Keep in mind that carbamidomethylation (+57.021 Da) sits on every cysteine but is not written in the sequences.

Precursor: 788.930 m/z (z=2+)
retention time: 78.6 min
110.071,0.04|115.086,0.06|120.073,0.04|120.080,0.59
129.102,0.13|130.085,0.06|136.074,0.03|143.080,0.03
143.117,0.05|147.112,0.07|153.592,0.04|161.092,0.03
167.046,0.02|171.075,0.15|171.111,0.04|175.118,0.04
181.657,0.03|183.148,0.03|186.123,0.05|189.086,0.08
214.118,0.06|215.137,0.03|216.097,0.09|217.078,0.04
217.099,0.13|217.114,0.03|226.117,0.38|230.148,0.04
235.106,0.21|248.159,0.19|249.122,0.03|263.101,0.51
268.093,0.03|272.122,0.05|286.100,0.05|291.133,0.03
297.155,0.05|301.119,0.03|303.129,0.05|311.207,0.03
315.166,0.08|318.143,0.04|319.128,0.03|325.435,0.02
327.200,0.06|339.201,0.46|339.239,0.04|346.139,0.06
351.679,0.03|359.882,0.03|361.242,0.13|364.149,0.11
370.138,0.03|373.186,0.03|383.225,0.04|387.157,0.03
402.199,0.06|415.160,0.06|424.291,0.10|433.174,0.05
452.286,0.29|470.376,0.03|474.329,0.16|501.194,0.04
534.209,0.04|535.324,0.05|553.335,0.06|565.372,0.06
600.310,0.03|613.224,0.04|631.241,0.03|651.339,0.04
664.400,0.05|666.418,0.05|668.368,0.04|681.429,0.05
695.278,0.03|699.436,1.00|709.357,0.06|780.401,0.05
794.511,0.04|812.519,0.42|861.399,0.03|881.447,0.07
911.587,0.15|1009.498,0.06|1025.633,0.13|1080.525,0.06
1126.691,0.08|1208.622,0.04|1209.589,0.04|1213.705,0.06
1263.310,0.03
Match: FDTSTNVLPQLLTK, 99%
Modified residues: none | Calculated monoisotopic mass: 1575.8508 Da | Matched intensity: 72% | Cleavages seen: 10 of 13 | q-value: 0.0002 | Taxon: Nitrospira moscoviensis | Order not fixed by the main ion series: F1-D2, S4-T5, P9-Q10
Identified fragments:
699.436: y6
120.080: imm F
263.101: b2
339.201: internal-LPQ
812.519: y7
226.117: internal-PQ
452.286: internal-LPQL
235.106: a2
248.159: y2
474.329: y4
171.075: internal-TS-H2O
911.587: y8
361.242: y3
129.102: y1-H2O
1025.633: y9
364.149: b3
216.097: internal-TN
315.166: internal-TNV
189.086: internal-TS
147.112: y1
346.139: b3-H2O
402.199: internal-STNV
130.085: y1-NH3
1213.705: y11
553.335: internal-PQLLT
327.200: internal-NVL
214.118: internal-NV
681.429: y6-H2O
433.174: b4-H2O
297.155: internal-TNV-H2O
186.123: internal-NV-CO
303.129: internal-STN
230.148: y2-H2O
794.511: y7-H2O
215.137: internal-LT
161.092: internal-TS-CO
861.399: b8-NH3

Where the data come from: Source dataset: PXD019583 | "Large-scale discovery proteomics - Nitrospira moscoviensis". Species sampled: Nitrospira moscoviensis. Sample conditions: run type: fraction series; strain: M-1; genome: NZ_CP011801.1; material: cells; medium: NOB mineral salts medium with nitrite; setting: membrane bioreactor, steady state; extract: soluble protein fraction, high pH reversed-phase fractionated; fraction: high pH fraction 7. Cleavage enzyme: trypsin. Acquisition was done on Q Exactive.